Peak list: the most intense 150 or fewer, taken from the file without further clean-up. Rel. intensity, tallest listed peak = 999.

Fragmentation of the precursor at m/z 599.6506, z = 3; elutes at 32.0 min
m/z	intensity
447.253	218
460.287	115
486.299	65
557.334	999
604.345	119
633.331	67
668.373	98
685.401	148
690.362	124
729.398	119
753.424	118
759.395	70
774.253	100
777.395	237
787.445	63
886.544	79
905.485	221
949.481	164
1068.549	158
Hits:
- VKAGEMLYGYQPLATR, probability 0.90
Modifications: none
Molecular formula: C81H129N21O23S
Calculated monoisotopic mass: 1795.9291 Da
Precursor error: +0.5 ppm
Matched intensity: 31%
Bond coverage: 5 of 15
Order not fixed by the main ion series: V1-L7, Q11-P12, L13-R16
Explained peaks: y4 at 460.287; y6 at 685.401; y8 at 905.485; y9 at 1068.549; b7 at 729.398; b9 at 949.481; y6-NH3 at 668.373

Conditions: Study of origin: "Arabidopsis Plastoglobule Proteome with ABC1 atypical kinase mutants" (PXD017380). The sample analysed here came from Arabidopsis thaliana. Sample details: strain: Col-0; time: 2.5 weeks growth; medium: soil, 16 hour photoperiod. Proteins were subjected to digestion with trypsin. Acquisition was done on Q Exactive.